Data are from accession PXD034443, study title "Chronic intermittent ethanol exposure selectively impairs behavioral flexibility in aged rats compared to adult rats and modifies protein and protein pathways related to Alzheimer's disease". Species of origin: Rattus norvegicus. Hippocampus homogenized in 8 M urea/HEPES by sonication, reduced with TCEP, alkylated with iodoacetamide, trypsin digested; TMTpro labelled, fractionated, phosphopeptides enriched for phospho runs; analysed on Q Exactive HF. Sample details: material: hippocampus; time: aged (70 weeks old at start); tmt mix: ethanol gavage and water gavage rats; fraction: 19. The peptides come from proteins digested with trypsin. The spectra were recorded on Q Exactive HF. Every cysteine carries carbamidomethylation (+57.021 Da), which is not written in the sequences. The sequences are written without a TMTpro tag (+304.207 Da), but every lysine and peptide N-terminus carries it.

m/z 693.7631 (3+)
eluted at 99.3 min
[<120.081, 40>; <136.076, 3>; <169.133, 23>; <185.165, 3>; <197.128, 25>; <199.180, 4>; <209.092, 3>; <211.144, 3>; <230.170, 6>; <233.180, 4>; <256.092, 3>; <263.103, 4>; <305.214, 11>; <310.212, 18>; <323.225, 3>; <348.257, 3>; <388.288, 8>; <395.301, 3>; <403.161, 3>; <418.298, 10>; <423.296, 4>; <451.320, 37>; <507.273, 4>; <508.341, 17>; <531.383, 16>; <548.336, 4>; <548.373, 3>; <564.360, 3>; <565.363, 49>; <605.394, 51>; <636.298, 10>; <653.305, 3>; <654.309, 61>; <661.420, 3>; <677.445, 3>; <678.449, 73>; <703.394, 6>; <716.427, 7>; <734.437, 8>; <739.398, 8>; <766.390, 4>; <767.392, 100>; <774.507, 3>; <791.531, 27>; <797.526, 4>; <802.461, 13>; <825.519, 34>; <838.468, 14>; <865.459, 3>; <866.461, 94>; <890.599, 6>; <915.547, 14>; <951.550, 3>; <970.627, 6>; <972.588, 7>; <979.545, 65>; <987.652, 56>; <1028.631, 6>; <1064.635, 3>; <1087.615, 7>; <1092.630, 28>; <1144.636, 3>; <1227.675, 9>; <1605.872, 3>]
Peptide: DSM(+15.99)LVLLPVLLNK
Est. probability: 0.99
Other possibilities: none found
Modified residues: oxidation on M3
Elemental formula: C83[13C]14H169N17[15N]4O25S
Theoretical neutral mass: 2078.2670 Da
Bonds covered: 11 of 12
Source protein: Syntaxin binding protein 3 (Stxbp3, Q99PV2)
Observed mass: 2078.267 Da
Order not fixed by the main ion series: D1-S2
Peaks accounted for:
  169.133 int PV-CO
  197.128 int PV
  211.144 int LP
  305.214 intact tag
  310.212 int LPV
  423.296 int VLLP
  451.320 y1
  507.273 b2
  548.336 y2-NH3
  565.363 y2
  636.298 b3-H2O
  654.309 b3
  661.420 y3-NH3
  678.449 y3
  703.394 b4-CH4SO
  739.398 a4
  767.392 b4
  774.507 y4-NH3
  791.531 y4
  802.461 b5-CH4SO
  838.468 a5
  866.461 b5
  890.599 y5
  915.547 b6-CH4SO
  951.550 a6
  970.627 y6-NH3
  979.545 b6
  987.652 y6
  1028.631 b7-CH4SO
  1064.635 a7
  1092.630 b7
Probable second peptide in the scan: LIFFFDGTVEPGK [z=3] - y2 508.341, b2 531.383, y3 605.394, y4 734.437, b4 825.519, b5 972.588, b6 1087.615, b7 1144.636